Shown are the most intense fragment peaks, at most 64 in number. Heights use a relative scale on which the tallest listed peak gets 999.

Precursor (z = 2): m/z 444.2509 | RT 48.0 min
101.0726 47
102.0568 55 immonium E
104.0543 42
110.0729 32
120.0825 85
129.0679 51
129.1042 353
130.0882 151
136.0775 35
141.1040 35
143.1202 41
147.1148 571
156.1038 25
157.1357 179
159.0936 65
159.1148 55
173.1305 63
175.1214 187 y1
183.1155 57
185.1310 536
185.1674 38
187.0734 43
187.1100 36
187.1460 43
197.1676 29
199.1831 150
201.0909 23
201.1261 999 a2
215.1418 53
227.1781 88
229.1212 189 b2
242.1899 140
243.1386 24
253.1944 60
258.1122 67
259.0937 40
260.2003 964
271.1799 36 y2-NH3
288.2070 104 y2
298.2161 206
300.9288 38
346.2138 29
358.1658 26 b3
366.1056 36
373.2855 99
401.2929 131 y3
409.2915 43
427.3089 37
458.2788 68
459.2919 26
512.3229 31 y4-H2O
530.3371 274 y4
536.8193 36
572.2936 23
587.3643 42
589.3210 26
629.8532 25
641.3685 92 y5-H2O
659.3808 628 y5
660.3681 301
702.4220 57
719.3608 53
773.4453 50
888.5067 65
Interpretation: DLEEIIR [50%]; or DLEEILR [50%]

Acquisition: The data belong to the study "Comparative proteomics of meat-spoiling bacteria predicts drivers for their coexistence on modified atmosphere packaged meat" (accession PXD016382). Sample details: material: bacterial cells; medium: meat simulation medium; time: exponential growth phase. Digestion enzyme: trypsin. Fragmentation by HCD; spectra measured on Q Exactive HF-X.